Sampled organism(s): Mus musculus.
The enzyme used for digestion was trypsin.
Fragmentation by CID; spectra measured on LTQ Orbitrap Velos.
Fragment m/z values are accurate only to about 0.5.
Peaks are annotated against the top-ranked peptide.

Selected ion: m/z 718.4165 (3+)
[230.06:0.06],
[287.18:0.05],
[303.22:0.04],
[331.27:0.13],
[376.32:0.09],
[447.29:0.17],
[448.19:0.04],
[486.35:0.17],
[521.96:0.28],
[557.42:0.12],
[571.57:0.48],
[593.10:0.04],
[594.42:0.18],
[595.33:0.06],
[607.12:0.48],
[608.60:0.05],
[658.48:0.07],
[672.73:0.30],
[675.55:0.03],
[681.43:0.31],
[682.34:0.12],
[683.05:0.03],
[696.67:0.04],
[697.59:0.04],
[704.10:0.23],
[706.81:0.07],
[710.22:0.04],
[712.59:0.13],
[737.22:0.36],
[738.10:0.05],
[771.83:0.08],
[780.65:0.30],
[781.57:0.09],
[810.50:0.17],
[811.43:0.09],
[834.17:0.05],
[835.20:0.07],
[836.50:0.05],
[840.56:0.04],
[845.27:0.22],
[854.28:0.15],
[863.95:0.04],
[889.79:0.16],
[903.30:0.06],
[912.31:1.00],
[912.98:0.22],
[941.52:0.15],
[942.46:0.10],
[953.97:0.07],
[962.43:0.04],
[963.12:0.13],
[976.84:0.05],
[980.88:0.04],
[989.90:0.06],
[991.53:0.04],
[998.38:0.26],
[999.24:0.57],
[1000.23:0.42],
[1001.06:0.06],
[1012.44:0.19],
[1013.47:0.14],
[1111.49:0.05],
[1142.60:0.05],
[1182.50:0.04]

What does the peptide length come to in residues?
Residues: 14.

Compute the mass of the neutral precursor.
2152.228 Da = 3 × (m/z − 1.00728).

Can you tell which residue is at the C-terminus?
Lysine, symbol K.

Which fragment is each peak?
ion	m/z
y1	376.32
y2	447.29
y3	594.42
y4	681.43
y5	810.50
y6	941.52
y7	1012.44
y8	1111.49
y11++	835.20
y13++	912.31
b1	331.27
b5++	486.35
b6++	521.96
b7++	571.57
b8++	607.12
b9++	672.73
b10++	737.22
b11++	780.65
b12++	854.28
b13++	889.79
a1	303.22
precursor-H2O+++	712.59
y2 M+1	448.19
y3 M+1	595.33
y4 M+1	682.34
y5 M+1	811.43
y6 M+1	942.46
y7 M+1	1013.47

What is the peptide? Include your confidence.
[TMT6plex]-TPGK[TMT6plex]EAVAMESFAK[TMT6plex]
Certainty: confident, 99%